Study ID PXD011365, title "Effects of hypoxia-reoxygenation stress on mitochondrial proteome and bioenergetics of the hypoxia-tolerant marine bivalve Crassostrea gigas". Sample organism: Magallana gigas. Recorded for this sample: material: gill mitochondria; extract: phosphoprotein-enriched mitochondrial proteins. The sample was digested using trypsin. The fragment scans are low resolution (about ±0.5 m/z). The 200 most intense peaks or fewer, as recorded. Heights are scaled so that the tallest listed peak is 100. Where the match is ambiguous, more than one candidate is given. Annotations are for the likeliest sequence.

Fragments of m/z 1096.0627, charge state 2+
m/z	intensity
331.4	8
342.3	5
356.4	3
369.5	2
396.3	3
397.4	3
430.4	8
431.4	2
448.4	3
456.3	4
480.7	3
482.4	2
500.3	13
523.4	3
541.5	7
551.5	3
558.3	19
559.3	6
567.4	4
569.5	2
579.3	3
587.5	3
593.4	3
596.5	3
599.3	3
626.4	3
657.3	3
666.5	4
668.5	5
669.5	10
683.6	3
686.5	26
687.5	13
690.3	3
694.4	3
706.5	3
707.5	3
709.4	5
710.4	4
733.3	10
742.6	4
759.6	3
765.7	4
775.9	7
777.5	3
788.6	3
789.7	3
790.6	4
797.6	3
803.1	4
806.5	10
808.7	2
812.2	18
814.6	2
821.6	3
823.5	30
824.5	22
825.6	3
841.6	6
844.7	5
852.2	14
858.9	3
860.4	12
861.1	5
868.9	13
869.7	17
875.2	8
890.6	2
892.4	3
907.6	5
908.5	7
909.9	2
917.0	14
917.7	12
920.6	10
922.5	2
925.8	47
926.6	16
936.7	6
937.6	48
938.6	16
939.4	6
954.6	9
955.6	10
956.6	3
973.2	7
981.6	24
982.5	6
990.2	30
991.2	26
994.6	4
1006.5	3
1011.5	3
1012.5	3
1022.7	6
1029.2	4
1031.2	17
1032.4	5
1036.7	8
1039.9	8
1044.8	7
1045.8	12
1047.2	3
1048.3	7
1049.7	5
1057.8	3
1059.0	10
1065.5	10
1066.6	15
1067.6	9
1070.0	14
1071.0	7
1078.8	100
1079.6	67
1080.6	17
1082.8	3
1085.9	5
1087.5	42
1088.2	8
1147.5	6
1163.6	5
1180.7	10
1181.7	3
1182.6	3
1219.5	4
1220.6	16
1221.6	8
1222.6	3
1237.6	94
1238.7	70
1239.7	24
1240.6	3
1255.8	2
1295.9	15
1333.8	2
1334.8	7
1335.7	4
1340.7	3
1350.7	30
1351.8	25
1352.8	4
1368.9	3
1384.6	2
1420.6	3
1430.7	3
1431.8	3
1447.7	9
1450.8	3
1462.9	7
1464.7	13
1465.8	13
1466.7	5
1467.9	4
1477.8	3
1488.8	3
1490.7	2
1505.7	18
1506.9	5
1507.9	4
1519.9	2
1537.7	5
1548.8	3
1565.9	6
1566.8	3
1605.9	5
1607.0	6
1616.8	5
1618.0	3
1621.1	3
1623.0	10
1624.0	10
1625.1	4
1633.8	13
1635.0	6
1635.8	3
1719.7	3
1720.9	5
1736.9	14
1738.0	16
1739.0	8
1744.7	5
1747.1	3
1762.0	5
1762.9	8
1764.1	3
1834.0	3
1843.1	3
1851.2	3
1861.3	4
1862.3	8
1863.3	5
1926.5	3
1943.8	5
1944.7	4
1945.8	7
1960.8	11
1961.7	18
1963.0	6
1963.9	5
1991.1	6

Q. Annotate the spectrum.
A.
331.4: y3+
342.3: b3+
430.4: y4+
431.4: y4+ iso1
558.3: y5+
559.3: y5+ iso1
569.5: b5+
626.4: b6+
669.5: y6-NH3+
686.5: y6+
687.5: y6+ iso1
709.4: b7-H2O+
806.5: y7-NH3+
812.2: y15++
823.5: y7+
920.6: y8-NH3+
925.8: y17++
937.6: y8+
938.6: y8+ iso1
954.6: b9+
990.2: y18++
994.6: b10-NH3+
1066.6: y9+
1067.6: y9+ iso1
1087.5: precursor-H2O++
1180.7: y10+
1181.7: y10+ iso1
1220.6: y11-NH3+
1221.6: y11-NH3+ iso1
1237.6: y11+
1238.7: y11+ iso1
1350.7: y12+
1351.8: y12+ iso1
1447.7: y13-NH3+
1464.7: y13+
1465.8: y13+ iso1
1488.8: b14-NH3+
1505.7: b14+
1506.9: b14+ iso1
1548.8: y14-NH3+
1565.9: y14+
1566.8: y14+ iso1
1616.8: b15-NH3+
1618.0: b15-NH3+ iso1
1633.8: b15+
1736.9: y16+
1738.0: y16+ iso1

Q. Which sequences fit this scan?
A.
1. IVEINGTNIGNENHQQVVGR	high

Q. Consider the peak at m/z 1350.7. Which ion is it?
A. Peak m/z 1350.7 -> y12+: the last 12 residues (IGNENHQQVVGR), charge 1+.

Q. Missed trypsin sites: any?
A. No missed cleavages.